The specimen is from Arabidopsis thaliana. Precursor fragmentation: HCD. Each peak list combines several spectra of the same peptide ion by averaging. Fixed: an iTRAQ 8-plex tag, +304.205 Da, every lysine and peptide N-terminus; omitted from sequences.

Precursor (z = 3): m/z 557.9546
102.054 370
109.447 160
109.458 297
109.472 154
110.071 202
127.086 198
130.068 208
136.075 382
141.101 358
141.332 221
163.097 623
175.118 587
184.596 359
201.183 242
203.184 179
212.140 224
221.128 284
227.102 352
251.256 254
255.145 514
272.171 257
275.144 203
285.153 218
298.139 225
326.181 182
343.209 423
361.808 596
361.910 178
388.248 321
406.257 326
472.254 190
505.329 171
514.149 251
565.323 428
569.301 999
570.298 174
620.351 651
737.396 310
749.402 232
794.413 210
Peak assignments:
175.118: y1 +R
272.171: y2 +P
343.209: y3 +A
472.254: y4 +E
569.301: y5 +P
285.153: y5^2+
737.396: y7 +PA
794.413: y8 +G
406.257: b1 +T
505.329: b2 +V
620.351: b3 +D
749.402: b4 +E
255.145: y2-NH3
326.181: y3-NH3
227.102: internal PE
298.139: internal APE
102.054: immonium E
570.298: y5 iso1
Peptide call: TVDEEGPAPEAPR
Match confidence: high
Elemental formula: C64[13C]7H114N19[15N]O26
Calculated mass: 1670.8418 Da
Intensity explained: 50%
Bonds covered: 11 of 12
Protein match: ABC transporter F family member 4 (ABCF4, Q9M1H3)
Protein positions: 462-474
Species: Arabidopsis thaliana
Residues whose order the peaks leave open: P7-A8